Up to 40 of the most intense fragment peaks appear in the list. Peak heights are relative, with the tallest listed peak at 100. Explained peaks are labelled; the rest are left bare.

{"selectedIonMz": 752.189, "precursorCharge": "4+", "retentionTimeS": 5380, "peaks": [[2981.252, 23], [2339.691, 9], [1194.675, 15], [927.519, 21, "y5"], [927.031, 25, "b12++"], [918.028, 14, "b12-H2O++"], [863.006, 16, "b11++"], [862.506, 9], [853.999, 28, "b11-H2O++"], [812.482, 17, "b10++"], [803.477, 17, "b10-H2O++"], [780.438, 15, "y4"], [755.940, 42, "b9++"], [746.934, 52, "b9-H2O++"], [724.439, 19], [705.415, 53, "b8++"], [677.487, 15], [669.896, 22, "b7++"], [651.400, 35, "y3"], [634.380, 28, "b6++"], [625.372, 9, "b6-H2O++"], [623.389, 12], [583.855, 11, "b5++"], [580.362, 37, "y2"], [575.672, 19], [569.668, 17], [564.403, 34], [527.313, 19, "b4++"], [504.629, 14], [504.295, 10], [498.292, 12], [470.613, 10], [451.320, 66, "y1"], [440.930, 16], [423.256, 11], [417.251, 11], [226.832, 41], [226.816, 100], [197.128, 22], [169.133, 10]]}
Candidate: (tmtpro)-SK(tmtpro)NDITAATLTQIIFEAEK(tmtpro) (99%)
Mods: a TMTpro tag on the N-terminus, a TMTpro tag on K2 and a TMTpro tag on K19
Monoisotopic mass: 3004.7266 Da
Matched intensity: 55%
Taxon: Bdellovibrio bacteriovorus
Observed mass: 3004.727 Da

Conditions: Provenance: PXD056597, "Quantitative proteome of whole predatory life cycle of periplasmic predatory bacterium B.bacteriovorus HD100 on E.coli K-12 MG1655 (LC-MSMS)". This sample is of Bdellovibrio bacteriovorus HD100 origin. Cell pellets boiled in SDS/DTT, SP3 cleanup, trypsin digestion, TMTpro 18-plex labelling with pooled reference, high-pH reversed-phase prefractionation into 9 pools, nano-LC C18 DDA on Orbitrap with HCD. Sample details: strain: HD100 and K-12 MG1655; material: cell pellet; genotype: wild type; medium: Ca/HEPES buffer. Protease used: trypsin. What were the spectra measured on? Orbitrap Fusion Lumos.